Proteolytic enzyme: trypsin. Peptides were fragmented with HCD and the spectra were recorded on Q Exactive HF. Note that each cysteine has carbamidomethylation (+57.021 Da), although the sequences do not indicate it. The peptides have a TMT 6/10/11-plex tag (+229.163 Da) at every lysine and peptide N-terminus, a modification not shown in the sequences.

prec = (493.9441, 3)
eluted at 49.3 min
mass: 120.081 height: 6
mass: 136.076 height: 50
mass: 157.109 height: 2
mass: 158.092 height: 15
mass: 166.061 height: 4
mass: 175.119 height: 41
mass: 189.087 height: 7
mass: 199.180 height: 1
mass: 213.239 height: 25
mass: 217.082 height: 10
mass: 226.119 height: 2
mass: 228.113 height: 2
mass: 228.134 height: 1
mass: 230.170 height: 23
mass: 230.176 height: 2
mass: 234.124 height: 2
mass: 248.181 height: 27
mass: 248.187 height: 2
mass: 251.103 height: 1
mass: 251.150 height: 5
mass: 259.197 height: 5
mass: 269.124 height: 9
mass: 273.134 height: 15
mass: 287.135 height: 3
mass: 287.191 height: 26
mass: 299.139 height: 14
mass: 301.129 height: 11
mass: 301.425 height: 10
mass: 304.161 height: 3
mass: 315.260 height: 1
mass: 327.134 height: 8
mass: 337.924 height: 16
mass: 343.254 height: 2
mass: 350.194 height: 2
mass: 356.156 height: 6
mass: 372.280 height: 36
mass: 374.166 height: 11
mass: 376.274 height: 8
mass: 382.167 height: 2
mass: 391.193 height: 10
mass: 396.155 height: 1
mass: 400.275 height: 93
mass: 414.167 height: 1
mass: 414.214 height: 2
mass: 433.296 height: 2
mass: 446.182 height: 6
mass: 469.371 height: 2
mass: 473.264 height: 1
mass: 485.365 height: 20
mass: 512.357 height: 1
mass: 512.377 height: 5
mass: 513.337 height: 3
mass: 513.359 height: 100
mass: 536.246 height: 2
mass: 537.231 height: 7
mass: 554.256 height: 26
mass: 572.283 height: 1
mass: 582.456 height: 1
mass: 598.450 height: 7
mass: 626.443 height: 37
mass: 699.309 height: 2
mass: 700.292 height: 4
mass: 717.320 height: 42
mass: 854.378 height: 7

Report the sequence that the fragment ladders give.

Precursor: m/z 493.9441; charge: 3+; neutral mass: 1478.810 Da.

Reading the y ions from the C-terminus, with water plus a proton (19.018) as the start:
y1 175.119: +156.101 = R
y2 304.161: +129.042 = E
y3 391.193: +87.032 = S
y4 554.256: +163.063 = Y
y5 717.320: +163.064 = Y
y6 854.378: +137.058 = H
MH+ exceeds the last y ion by 625.44, corresponding to residues left unassigned

For the b series, read from the N-terminus and start from a proton (1.007):
b1 287.191: +286.184 = G with the terminal +229.16
b2 400.275: +113.084 = L/I
b3 513.359: +113.084 = L/I
b4 626.443: +113.084 = L/I

Record: peptide GLILHYYSER, matched; mass 1478.808 Da, calculated. The mass differences alone cannot distinguish L from I.

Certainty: 99%
Peak assignments:
  136.076 imm(Y)
  157.109 y1-H2O
  158.092 y1-NH3
  175.119 y1
  189.087 internal-SE-CO
  217.082 internal-SE
  230.170 whole tag
  251.103 internal-YS
  251.150 internal-LH
  259.197 a1
  273.134 internal-HY-CO
  287.135 y2-NH3
  287.191 b1
  299.139 internal-YY-CO
  301.129 internal-HY
  304.161 y2
  327.134 internal-YY
  372.280 a2
  374.166 y3-NH3
  391.193 y3
  396.155 internal-YYS-H2O
  400.275 b2
  414.167 internal-YYS
  414.214 internal-LHY
  485.365 a3
  513.359 b3
  536.246 y4-H2O
  537.231 y4-NH3
  554.256 y4
  598.450 a4
  626.443 b4
  699.309 y5-H2O
  700.292 y5-NH3
  717.320 y5
  854.378 y6